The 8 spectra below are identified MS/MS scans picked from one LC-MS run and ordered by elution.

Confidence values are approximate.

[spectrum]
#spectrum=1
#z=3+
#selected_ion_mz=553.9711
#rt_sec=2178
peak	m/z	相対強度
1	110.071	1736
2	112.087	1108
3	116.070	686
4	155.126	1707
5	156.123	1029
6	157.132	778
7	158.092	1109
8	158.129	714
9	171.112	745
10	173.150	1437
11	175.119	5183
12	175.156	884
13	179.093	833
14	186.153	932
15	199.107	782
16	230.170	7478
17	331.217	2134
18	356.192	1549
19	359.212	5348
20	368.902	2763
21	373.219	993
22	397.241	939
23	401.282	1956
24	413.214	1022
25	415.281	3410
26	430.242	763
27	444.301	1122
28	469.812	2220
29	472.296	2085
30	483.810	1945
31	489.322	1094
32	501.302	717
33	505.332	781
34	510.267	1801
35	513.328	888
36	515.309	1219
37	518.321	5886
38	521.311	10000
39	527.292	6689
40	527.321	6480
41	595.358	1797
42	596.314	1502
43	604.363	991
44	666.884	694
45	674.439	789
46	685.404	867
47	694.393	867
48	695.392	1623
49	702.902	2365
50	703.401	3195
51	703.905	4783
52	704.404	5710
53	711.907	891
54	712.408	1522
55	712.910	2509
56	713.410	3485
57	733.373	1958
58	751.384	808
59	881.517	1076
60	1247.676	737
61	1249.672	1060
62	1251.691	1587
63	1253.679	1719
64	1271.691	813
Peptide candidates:
#1 (+229.16)-EIK(+229.16)HS(+79.97)PGPTR 99%
Ions assigned: prec-H3PO4+++ at 521.311, tag ion at 230.170, y5 at 527.292, b5-H3PO4++ at 518.321, b1 at 359.212, y1 at 175.119, b3++ at 415.281, a1 at 331.217, b2 at 472.296, y7-H3PO4 at 733.373, b4++ at 483.810, y5-NH3 at 510.267, b7-H3PO4++ at 595.358, imm(H) at 110.071, y3-NH3 at 356.192, y6-H3PO4 at 596.314, a2 at 444.301, y1-NH3 at 158.092, imm(R-NH3) at 112.087, y4-NH3 at 413.214, y3 at 373.219, int. PT at 199.107, y4 at 430.242, int. PT-CO at 171.112

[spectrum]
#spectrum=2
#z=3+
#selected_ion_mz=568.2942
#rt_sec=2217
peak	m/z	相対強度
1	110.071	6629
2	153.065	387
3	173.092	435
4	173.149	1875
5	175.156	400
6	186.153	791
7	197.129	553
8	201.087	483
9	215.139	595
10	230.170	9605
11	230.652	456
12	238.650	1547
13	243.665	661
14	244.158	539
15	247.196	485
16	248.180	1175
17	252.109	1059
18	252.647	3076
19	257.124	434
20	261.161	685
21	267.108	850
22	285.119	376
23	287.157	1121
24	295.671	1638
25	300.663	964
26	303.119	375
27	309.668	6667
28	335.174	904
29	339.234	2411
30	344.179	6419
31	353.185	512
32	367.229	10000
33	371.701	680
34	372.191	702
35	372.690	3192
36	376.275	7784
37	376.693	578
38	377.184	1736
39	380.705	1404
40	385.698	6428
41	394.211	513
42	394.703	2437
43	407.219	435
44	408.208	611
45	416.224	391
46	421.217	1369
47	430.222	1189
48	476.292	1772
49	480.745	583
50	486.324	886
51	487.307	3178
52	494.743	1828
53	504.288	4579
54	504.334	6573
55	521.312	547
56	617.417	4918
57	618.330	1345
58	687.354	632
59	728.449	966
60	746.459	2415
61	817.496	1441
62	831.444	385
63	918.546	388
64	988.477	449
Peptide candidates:
#1 (+229.16)-HHNS(+79.97)TAELQK(+229.16) 95%
Ions assigned: b1 at 367.229, tag ion at 230.170, y1 at 376.275, b3++ at 309.668, imm(H) at 110.071, y2 at 504.334, b4-H3PO4++ at 344.179, y3 at 617.417, b2 at 504.288, y2-NH3 at 487.307, b2++ at 252.647, b5-H3PO4++ at 394.703, y4 at 746.459, a1 at 339.234, b7-H3PO4++ at 494.743, a2 at 476.292, y5 at 817.496, b3 at 618.330, b6-H3PO4++ at 430.222, int. HN at 252.109, y4-H2O at 728.449, b3-H2O++ at 300.663, y2-H2O at 486.324, b4-H3PO4 at 687.354, y2-NH3++ at 244.158, int. AE at 201.087, b7-H3PO4 at 988.477, int. TA at 173.092, y6 at 918.546

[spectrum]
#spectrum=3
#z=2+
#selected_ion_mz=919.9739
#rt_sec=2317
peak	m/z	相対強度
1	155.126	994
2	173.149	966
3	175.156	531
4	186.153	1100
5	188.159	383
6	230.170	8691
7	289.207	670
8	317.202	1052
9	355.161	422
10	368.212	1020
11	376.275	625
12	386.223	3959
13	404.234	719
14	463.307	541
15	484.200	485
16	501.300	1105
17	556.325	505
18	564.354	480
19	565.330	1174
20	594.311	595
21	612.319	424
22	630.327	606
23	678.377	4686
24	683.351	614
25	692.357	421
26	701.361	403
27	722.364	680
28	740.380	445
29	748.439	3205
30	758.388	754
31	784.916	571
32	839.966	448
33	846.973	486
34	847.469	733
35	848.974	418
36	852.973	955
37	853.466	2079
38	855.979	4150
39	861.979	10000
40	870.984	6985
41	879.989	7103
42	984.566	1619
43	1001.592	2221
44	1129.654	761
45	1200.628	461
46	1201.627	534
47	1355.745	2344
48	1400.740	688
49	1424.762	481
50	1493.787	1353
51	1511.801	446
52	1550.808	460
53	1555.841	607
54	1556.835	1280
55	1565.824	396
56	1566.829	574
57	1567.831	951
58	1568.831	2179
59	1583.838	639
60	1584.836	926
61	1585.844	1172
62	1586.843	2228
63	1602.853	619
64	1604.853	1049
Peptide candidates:
#1 (+229.16)-SS(+79.97)PEQPRPSTSK(+229.16) 99%
Ions assigned: tag ion at 230.170, prec-H3PO4++ at 870.984, y10++ at 678.377, b2-H3PO4 at 386.223, y5 at 748.439, y10 at 1355.745, y7 at 1001.592, y7-NH3 at 984.566, y8++ at 565.330, y7++ at 501.300, b1 at 317.202, y8 at 1129.654, a1 at 289.207, y1 at 376.275, b11-H3PO4++ at 683.351, y2 at 463.307, y8-H2O++ at 556.325, b2 at 484.200, y11-H3PO4 at 1424.762, y3 at 564.354, b5-H3PO4 at 740.380, b4-H3PO4 at 612.319, int. PEQ at 355.161

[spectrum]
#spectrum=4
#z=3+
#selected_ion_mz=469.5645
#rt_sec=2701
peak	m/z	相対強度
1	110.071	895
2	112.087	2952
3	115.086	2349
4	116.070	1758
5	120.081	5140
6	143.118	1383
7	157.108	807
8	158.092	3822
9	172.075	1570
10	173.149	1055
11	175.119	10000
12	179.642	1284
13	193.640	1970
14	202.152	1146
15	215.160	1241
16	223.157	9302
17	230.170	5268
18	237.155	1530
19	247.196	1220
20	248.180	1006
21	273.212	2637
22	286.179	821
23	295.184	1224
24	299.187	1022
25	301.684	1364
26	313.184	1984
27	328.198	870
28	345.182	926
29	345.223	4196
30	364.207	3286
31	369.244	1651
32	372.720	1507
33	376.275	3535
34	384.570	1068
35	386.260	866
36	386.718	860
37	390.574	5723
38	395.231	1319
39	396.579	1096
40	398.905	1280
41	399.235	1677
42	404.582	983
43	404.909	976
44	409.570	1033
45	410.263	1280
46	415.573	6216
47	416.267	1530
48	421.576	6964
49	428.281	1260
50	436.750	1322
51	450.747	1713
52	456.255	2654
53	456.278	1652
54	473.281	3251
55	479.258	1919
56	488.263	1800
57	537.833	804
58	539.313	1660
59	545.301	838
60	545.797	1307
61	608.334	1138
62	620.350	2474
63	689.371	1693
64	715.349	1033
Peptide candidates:
#1 (+229.16)-RSM(+15.99)S(+79.97)FQGIR 95%
#2 (+229.16)-RS(+79.97)M(+15.99)SFQGIR 5%
Too few site-determining ions to place the modification firmly.
Ions assigned, taking the likeliest candidate: y1 at 175.119, tag ion at 230.170, imm(F) at 120.081, y3 at 345.223, y1-NH3 at 158.092, y4 at 473.281, imm(R-NH3) at 112.087, y4-NH3 at 456.255, b1++ at 193.640, b2-NH3 at 456.278, b2++ at 237.155, b4-H3PO4++ at 345.182, y3-NH3 at 328.198, y1-H2O at 157.108

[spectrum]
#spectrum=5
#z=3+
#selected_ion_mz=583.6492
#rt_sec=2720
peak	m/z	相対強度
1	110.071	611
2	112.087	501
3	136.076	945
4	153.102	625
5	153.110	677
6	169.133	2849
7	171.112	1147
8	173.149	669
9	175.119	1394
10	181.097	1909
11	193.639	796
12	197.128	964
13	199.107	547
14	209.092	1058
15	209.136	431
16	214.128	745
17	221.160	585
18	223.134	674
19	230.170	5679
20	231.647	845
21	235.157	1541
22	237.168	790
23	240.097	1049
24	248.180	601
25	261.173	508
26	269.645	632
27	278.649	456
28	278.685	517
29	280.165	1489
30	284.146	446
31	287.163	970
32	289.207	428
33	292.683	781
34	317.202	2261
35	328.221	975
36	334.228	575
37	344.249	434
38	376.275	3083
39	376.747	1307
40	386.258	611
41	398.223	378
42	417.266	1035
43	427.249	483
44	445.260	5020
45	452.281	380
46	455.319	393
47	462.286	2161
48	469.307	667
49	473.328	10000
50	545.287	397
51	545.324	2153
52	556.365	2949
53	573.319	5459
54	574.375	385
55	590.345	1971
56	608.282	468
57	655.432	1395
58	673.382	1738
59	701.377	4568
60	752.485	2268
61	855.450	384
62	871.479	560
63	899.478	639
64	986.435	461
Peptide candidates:
#1 (+229.16)-SQQQPTPVT(+79.97)PK(+229.16) 99%
Ions assigned: y2 at 473.328, tag ion at 230.170, b3 at 573.319, b2 at 445.260, b4 at 701.377, y1 at 376.275, y3-H3PO4 at 556.365, int. PV-CO at 169.133, y5-H3PO4 at 752.485, b1 at 317.202, a3 at 545.324, int. PT-H2O at 181.097, a4 at 673.382, y4-H3PO4 at 655.432, y5-H3PO4++ at 376.747, int. PT-CO at 171.112, a2 at 417.266, y4-H3PO4++ at 328.221, int. PV at 197.128, y2++ at 237.168, b6 at 899.478, a6 at 871.479, int. PT at 199.107, y3-H3PO4++ at 278.685, b2-H2O at 427.249, a1 at 289.207, y2-H2O at 455.319

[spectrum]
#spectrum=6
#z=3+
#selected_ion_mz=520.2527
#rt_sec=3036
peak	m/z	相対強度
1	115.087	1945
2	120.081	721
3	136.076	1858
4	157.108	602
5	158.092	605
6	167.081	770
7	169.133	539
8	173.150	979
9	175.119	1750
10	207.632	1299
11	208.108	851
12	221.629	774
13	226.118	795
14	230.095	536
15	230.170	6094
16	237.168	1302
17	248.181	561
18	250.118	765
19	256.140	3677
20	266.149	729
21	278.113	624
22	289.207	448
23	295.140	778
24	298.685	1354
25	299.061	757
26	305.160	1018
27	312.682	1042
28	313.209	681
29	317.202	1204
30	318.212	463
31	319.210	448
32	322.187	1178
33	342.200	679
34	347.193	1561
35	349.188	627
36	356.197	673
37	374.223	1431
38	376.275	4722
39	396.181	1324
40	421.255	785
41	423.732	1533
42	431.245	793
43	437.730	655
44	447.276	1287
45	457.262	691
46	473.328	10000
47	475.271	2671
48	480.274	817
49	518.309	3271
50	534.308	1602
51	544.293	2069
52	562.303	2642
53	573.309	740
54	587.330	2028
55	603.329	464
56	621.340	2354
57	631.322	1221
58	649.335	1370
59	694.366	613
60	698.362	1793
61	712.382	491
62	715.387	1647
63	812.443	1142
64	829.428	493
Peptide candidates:
#1 (+229.16)-SGTSSPQS(+79.97)PVFR 99%
Ions assigned: tag ion at 230.170, y4 at 518.309, b3 at 475.271, b4 at 562.303, a5 at 621.340, b4-H2O at 544.293, y5-H3PO4 at 587.330, y1 at 175.119, y6-H3PO4 at 715.387, a4 at 534.308, b2 at 374.223, b5 at 649.335, a3 at 447.276, b5-H2O at 631.322, b1 at 317.202, y2 at 322.187, y7-H3PO4 at 812.443, y2-NH3 at 305.160, y3 at 421.255, imm(F) at 120.081, b3-H2O at 457.262, y1-NH3 at 158.092, y1-H2O at 157.108, a1 at 289.207

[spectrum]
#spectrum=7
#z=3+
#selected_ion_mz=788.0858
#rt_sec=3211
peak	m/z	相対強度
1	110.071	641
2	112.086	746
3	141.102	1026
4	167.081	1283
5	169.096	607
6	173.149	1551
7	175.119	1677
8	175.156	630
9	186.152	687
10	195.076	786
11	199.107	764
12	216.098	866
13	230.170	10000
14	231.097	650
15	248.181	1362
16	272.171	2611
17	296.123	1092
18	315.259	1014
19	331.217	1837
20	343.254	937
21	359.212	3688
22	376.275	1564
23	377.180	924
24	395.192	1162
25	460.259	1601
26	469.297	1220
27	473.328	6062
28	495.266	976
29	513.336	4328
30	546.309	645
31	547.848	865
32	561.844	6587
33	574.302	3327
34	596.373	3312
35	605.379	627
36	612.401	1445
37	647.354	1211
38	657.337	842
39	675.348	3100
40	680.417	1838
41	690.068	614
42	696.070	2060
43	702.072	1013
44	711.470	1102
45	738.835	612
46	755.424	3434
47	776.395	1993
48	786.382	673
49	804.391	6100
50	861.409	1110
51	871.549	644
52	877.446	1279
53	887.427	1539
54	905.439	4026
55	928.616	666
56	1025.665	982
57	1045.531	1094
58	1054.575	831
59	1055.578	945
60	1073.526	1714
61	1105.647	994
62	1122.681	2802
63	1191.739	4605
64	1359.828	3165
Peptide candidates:
#1 (+229.16)-ETNTETPAPS(+79.97)PTVVRPK(+229.16) 99%
Ions assigned: tag ion at 230.170, b5 at 804.391, y2 at 473.328, y9-H3PO4 at 1191.739, y7++ at 513.336, b6 at 905.439, b1 at 359.212, prec-H3PO4+++ at 755.424, b3 at 574.302, y9-H3PO4++ at 596.373, y11-H3PO4 at 1359.828, b4 at 675.348, a5 at 776.395, y11-H3PO4++ at 680.417, a1 at 331.217, b8 at 1073.526, b2 at 460.259, y1 at 376.275, b6-H2O at 887.427, y3-NH3 at 612.401, a6 at 877.446, a4 at 647.354, y4-NH3 at 711.470, a8 at 1045.531, int. PA-CO at 141.102, y7 at 1025.665, int. TN at 216.098, y8-H3PO4++ at 547.848, b4-H2O at 657.337, int. TP at 199.107, imm(R-NH3) at 112.086, b5-H2O at 786.382, y6 at 928.616, int. TE at 231.097, a3 at 546.309, int. PA at 169.096

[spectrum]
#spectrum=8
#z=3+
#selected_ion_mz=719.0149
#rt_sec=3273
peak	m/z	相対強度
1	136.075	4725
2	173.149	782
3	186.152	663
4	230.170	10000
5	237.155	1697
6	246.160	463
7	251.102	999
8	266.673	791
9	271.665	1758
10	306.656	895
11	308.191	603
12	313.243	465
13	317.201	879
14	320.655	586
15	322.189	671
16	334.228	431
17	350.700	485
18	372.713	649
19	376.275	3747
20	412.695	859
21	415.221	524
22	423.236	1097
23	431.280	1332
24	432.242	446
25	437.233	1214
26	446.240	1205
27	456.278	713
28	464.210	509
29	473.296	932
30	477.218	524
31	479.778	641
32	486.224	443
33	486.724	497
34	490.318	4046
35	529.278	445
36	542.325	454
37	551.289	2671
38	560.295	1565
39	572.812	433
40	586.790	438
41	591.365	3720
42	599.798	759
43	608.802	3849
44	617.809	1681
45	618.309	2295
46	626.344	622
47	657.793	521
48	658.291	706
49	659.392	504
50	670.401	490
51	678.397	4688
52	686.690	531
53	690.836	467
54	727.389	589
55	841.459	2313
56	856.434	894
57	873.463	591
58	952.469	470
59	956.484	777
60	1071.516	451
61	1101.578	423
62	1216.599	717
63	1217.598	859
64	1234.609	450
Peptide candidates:
#1 (+229.16)-SRS(+79.97)TTELDDYSTNK(+229.16) 98%
Ions assigned: tag ion at 230.170, imm(Y) at 136.075, y4 at 678.397, y2 at 490.318, b9-H3PO4++ at 608.802, y1 at 376.275, y3 at 591.365, b8-H3PO4++ at 551.289, y5 at 841.459, b3-H3PO4++ at 271.665, b2++ at 237.155, b6-H3PO4++ at 437.233, int. YS at 251.102, b1 at 317.201, b5-H2O++ at 412.695, b9-H3PO4 iso1 at 1217.598, y6 at 956.484, b9-H3PO4 at 1216.599, b2-NH3 at 456.278, b9++ iso1 at 658.291, b4-H3PO4++ at 322.189, b5-H3PO4++ at 372.713, b6-H3PO4 at 873.463, b3++ at 320.655, b6-H2O++ at 477.218, b9++ at 657.793, b6++ iso1 at 486.724, b3-H3PO4 at 542.325, y7 at 1071.516, b6++ at 486.224, b8-H3PO4 at 1101.578

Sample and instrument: organism=Homo sapiens. The digesting enzyme was trypsin. The instrument in this experiment was Q Exactive.